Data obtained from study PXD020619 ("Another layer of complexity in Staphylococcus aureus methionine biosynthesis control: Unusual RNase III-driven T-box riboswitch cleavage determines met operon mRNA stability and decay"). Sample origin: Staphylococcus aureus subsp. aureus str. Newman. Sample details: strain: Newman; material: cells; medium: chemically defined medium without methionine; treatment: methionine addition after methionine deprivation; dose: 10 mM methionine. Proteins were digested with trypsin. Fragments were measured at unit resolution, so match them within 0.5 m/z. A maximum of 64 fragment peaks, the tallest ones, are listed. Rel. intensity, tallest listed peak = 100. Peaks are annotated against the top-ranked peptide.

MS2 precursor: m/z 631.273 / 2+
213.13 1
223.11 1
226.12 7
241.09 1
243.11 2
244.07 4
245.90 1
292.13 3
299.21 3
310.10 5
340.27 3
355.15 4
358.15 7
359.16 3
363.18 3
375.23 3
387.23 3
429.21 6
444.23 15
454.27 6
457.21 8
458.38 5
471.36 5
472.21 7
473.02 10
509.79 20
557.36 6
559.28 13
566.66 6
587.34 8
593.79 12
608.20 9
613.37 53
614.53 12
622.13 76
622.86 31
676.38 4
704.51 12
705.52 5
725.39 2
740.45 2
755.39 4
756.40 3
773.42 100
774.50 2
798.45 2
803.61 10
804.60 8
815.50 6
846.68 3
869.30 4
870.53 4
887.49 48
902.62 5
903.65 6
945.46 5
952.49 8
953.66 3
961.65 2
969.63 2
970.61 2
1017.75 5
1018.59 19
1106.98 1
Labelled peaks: 213.13 (y2 +HG), 310.10 (y3 +P), 676.38 (y6 +NDH), 773.42 (y7 +P), 387.23 (y7++), 887.49 (y8 +N), 444.23 (y8++), 1018.59 (y9 +M), 509.79 (y9++), 559.28 (y10++ +V), 375.23 (b4), 815.50 (b8), 952.49 (b9 +H), 292.13 (y3-H2O), 429.21 (y4-H2O), 755.39 (y7-H2O), 870.53 (y8-NH3), 226.12 (b3-H2O), 471.36 (b5-H2O), 472.21 (b5-NH3), 798.45 (b8-NH3), 593.79 (b11++ or y11-H2O++), 622.13 (precursor-H2O++), 774.50 (y7 isotope), 953.66 (b9 isotope)
Rank 1: GSVMNPNDHPHG - firm
Modified residues: none
Chemical formula: C51H76N18O18S
Calculated mass: 1260.5306 Da
Species: Staphylococcus aureus
Observed mass: 1260.531 Da
Order not shown by the fragments: G1-S2, N7-D8, H11-G12